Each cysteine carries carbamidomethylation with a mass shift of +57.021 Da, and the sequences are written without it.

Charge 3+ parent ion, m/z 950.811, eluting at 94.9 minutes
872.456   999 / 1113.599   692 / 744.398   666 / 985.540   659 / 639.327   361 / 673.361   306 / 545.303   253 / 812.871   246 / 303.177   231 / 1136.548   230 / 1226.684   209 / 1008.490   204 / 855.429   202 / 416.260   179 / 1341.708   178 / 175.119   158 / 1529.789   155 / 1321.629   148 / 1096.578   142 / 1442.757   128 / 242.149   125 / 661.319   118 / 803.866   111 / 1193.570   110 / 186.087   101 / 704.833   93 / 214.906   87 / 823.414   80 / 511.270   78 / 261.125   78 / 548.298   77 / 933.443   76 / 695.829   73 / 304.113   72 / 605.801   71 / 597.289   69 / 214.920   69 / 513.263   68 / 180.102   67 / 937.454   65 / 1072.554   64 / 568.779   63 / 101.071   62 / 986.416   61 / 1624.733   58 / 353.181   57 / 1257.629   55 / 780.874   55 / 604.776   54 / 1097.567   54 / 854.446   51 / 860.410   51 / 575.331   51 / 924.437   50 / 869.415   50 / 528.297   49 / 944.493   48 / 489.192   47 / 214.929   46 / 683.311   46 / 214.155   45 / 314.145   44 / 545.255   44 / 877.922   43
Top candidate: IM(+15.99)IHQPSGGAQGQSTDIQIQAQEIQR (0.99)
Modifications: oxidation on M2; Molecular formula: C118H196N38O42S; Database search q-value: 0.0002; Neutral mass: 2849.411 Da
Ion assignments: immonium Q at 101.071; y(1) at 175.119; internal-QG at 186.087; internal-IQ-CO at 214.155; internal-IQ at 242.149; b(2) at 261.125; y(2) at 303.177; internal-STD at 304.113; internal-QGQ at 314.145; y(3) at 416.260; b(4) at 511.270; y(4) at 545.303; y(9)-H2O²⁺ at 548.298; b(11)²⁺ at 568.779; b(5)-CH4SO at 575.331; b(12)²⁺ at 597.289; b(5) at 639.327; b(13)²⁺ at 661.319; y(5) at 673.361; b(14)-H2O²⁺ at 695.829; b(14)²⁺ at 704.833; y(6) at 744.398; b(16)-H2O²⁺ at 803.866; b(16)²⁺ at 812.871; b(7) at 823.414; y(7)-H2O at 854.446; y(7)-NH3 at 855.429; b(17)-H2O²⁺ at 860.410; b(17)²⁺ at 869.415; y(7) at 872.456; b(18)-H2O²⁺ at 924.437; b(18)²⁺ at 933.443; b(9) at 937.454; b(10)-CH4SO at 944.493; y(8) at 985.540; b(10) at 1008.490; b(11)-CH4SO at 1072.554; y(9)-NH3 at 1096.578; y(9) at 1113.599; b(11) at 1136.548; b(12) at 1193.570; y(10) at 1226.684; b(13)-CH4SO at 1257.629; b(13) at 1321.629; y(11) at 1341.708; y(12) at 1442.757; y(13) at 1529.789; b(16) at 1624.733

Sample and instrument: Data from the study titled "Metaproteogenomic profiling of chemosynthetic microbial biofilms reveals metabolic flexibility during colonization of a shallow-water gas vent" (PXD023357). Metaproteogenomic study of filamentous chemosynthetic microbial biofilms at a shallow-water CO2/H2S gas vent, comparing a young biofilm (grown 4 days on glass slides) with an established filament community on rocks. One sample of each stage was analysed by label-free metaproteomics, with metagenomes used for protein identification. Conditions of this sample: organism: microbial mat metagenome (Epsilon- and Gammaproteobacteria); material: filamentous microbial biofilm; setting: shallow-water marine gas vent, about 3 m depth; extract: total protein, Laemmli buffer and urea, in-gel trypsin digest; method: label-free nanoLC-MS/MS, C18, Q Exactive HF, data-dependent acquisition. The sample was digested using trypsin.